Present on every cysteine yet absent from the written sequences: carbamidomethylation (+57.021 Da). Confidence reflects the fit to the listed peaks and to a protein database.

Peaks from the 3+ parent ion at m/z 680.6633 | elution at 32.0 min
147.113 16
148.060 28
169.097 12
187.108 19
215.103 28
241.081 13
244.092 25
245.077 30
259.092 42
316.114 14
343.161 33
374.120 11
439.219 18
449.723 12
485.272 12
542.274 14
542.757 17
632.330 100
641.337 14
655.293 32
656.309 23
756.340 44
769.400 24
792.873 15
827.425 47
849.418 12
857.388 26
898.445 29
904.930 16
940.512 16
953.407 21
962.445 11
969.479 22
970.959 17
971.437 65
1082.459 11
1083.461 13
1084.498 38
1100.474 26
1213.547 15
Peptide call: VDQIKDQIENTTSEYEK (99%)
Chemical formula: C86H138N22O35; Theoretical neutral mass: 2038.9695 Da; Intensity explained: 53%; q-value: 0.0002
Ion assignments: y1 (147.113) | y3 (439.219) | y5 (655.293) | y6 (756.340) | y7 (857.388) | y8 (971.437) | y9 (1100.474) | y10 (1213.547) | y13++ (792.873) | y14++ (849.418) | y16++ (970.959) | b2 (215.103) | b3 (343.161) | b7 (827.425) | b8 (940.512) | y9-H2O (1082.459) | y15-NH3++ (904.930) | y16-NH3++ (962.445) | a2 (187.108) | int DQ (244.092) | int DQIK (485.272) | y9-H2O 13C (1083.461)
Probable second peptide in the scan: FGSHINLEADEE (2+, m/z 680.80): y1 (148.060) | b5 (542.274) | b7 (769.400) | b8 (898.445) | b9 (969.479) | b10 (1084.498)

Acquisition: The sample comes from Psylliodes chrysocephalus. Sample details: material: whole body, adult females (pool of 4). Proteins were proteolysed with trypsin. Acquisition: HCD on Q Exactive.